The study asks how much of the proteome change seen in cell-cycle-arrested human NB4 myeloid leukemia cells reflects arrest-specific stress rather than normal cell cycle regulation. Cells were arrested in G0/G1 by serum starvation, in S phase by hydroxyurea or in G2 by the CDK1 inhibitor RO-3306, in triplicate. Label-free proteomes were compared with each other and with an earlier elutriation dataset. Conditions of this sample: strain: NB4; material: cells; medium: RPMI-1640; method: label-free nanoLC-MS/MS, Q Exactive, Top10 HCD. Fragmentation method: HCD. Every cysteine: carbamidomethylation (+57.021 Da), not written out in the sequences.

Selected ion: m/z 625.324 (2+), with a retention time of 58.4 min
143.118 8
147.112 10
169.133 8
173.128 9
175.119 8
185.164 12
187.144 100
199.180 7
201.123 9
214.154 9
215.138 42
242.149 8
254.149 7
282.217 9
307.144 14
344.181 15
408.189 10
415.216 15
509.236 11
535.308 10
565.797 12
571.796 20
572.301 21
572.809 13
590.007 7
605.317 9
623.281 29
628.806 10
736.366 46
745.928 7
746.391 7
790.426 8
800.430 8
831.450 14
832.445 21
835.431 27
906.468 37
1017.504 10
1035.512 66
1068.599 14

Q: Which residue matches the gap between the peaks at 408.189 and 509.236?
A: The residue mass of threonine (T) is 101.048, which matches the gap of 101.047.

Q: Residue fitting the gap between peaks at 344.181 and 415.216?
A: The interval measures 71.035 and matches alanine (A), residue mass 71.037.

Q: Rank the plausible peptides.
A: TLEAVLNTTCK - 99%

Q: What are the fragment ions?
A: 187.144 is a2, 1035.512 is y9, 736.366 is y6, 215.138 is b2, 906.468 is y8, 623.281 is y5, 835.431 is y7, 344.181 is b3, 415.216 is b4, 307.144 is y2, 565.797 is y10-H2O++, 509.236 is y4, 1017.504 is y9-H2O, 147.112 is y1, 408.189 is y3

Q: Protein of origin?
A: Zinc finger CCHC domain-containing protein 17 (ZCCHC17, Q9NP64), residues 124 to 134.